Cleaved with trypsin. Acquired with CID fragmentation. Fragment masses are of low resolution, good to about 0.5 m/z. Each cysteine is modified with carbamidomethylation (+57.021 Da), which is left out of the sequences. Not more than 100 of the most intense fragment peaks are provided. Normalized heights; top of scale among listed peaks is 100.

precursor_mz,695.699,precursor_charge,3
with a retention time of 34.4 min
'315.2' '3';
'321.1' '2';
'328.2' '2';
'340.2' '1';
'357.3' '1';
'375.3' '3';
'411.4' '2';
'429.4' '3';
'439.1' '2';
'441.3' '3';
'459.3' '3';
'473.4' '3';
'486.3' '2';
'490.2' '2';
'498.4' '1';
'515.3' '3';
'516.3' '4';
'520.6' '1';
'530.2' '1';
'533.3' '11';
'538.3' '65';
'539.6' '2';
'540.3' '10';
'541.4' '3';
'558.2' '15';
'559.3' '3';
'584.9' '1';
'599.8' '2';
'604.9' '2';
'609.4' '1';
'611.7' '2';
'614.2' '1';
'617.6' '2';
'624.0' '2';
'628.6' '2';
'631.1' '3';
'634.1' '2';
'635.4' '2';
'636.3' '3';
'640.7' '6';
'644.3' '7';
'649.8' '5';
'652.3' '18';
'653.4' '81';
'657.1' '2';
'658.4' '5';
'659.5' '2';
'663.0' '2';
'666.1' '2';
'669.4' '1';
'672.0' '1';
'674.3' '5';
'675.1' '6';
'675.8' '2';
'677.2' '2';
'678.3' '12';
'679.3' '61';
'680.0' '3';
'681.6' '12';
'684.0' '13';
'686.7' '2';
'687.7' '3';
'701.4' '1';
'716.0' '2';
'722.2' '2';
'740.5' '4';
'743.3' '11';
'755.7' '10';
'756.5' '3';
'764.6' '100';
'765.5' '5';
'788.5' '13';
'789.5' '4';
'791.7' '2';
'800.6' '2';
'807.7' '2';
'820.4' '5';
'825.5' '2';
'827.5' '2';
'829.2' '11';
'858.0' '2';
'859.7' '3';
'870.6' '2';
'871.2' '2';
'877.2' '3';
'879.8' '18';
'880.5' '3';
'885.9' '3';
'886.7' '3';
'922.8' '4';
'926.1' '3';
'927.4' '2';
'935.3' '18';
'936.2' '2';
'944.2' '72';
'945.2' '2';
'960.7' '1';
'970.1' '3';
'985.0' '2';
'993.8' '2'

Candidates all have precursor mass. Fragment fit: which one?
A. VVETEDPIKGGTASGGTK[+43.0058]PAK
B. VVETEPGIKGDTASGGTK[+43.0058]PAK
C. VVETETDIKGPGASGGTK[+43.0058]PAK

B fits best. b and y ions matched to peaks: 21 for A, 25 for B and 22 for C.

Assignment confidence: 85%
Fragment annotation:
315.2  y3
644.3  y6
788.5  y8
538.3  y11²⁺
764.6  y16²⁺
829.2  y17²⁺
879.8  y18²⁺
944.2  y19²⁺
328.2  b3
558.2  b5
678.3  y14-H2O²⁺
755.7  y16-H2O²⁺
540.3  b5-H2O
684.0  b14-H2O²⁺
541.4  b5-H2O+i
559.3  b5+i
789.5  y8+i